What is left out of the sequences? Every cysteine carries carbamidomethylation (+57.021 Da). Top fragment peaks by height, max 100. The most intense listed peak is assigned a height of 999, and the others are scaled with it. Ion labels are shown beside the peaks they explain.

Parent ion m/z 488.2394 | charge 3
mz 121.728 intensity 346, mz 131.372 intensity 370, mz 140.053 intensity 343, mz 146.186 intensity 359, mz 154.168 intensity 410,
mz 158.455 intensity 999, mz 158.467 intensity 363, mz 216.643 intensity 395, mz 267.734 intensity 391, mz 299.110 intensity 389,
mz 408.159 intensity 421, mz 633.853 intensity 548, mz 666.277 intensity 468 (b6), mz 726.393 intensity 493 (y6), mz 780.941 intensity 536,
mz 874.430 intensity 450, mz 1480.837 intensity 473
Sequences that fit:
  RYSDGSANNLTHK [tentative]
Precursor neutral mass: 1461.696 Da

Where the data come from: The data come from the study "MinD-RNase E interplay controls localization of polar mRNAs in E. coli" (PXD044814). Sample origin: Escherichia coli. Recorded for this sample: strain: chi1488 (minicell-producing); material: minicells (cell poles); extract: anti-GFP pull-down of MS2-GFP-bound RNA, on-bead tryptic digest. Digestion enzyme: trypsin. MS instrument: Q Exactive Plus. Multiply charged fragments may be listed at their singly charged m/z, since the data were charge-deconvoluted.